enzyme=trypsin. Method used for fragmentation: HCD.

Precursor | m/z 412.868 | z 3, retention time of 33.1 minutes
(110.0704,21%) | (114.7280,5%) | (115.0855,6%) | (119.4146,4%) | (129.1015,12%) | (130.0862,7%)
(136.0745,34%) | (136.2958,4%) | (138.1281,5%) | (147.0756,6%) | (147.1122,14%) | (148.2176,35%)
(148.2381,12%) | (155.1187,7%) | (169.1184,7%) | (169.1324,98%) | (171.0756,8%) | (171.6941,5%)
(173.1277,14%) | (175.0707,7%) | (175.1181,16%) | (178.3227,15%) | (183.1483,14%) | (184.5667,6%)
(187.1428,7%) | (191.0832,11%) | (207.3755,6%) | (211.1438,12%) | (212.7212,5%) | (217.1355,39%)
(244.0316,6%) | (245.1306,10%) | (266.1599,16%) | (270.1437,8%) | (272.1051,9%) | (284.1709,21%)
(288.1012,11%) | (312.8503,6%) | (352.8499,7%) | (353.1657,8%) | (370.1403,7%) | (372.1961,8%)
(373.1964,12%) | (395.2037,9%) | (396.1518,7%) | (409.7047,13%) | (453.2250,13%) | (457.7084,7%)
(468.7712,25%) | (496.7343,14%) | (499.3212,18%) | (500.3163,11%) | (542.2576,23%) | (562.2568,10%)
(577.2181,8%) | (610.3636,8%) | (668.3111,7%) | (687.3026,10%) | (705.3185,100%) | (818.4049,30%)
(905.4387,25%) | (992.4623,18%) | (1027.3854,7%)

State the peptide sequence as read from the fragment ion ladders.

Precursor m/z 412.868, charge 3+, neutral mass 1235.582 Da.

y ladder, read from the C-terminal end, beginning with water plus a proton (19.018):
y1 147.1122: +128.0944 = K
y2 284.1709: +137.0587 = H
y4 542.2576: +258.0867 = a gap consistent with E + E
y5 705.3185: +163.0609 = Y
y6 818.4049: +113.0864 = L/I
y7 905.4387: +87.0338 = S
y8 992.4623: +87.0236 = S
Remaining mass between the last y ion and MH+: 244.13 = a gap (could be F + P, or L/I + M, in either order)

Together the steps give <gap 244.13>SSLY<gap 258.0867>HK, with each open stretch written as its mass. L is written for L/I.

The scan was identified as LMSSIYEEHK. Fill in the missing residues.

244.13: LM, 244.125 by calculation
258.0867: EE, 258.085 by calculation
The whole peptide comes to 1235.586 Da, against 1235.582 measured.

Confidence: 99%
Annotation:
110.0704  imm. H
129.1015  y1-H2O
130.0862  y1-NH3
136.0745  imm. Y
147.0756  SS-CO internal
147.1122  y1
175.0707  SS internal
217.1355  a2
245.1306  b2
266.1599  y2-H2O
284.1709  y2
353.1657  y5++
395.2037  y3-H2O
396.1518  EEH internal
409.7047  y6++
453.2250  y7++
496.7343  y8++
542.2576  y4
562.2568  y9++
687.3026  y5-H2O
705.3185  y5
818.4049  y6
905.4387  y7
992.4623  y8